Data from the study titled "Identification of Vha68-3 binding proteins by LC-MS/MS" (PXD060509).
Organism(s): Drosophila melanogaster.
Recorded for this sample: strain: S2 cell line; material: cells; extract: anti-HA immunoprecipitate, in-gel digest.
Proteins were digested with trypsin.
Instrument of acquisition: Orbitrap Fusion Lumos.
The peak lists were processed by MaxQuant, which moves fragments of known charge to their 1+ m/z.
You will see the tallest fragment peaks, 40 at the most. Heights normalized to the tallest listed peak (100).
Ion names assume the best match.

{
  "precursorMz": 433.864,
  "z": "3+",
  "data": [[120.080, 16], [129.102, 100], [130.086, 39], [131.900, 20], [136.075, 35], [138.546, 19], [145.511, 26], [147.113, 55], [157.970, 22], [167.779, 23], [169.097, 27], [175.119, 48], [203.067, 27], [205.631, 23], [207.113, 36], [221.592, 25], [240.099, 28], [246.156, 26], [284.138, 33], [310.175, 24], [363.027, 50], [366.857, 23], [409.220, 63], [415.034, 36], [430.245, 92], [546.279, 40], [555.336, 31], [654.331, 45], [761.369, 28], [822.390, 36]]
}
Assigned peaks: 175.119 [y1], 246.156 [y2], 409.220 [y3], 546.279 [y4], 822.390 [y6], 203.067 [b2], 120.080 [F immonium], 136.075 [Y immonium]
Rank 1: SDM(+15.99)KFEHYAR - confident
Molecular formula: C56H82N16O18S | Bond coverage: 6 of 9 | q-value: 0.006 | Protein: LD31822p (Nepl3, Q9VMU6) | Taxon: Drosophila melanogaster | Precursor neutral mass: 1298.570 Da | Order not fixed by the main ion series: S1-D2, M3-K4, F5-E6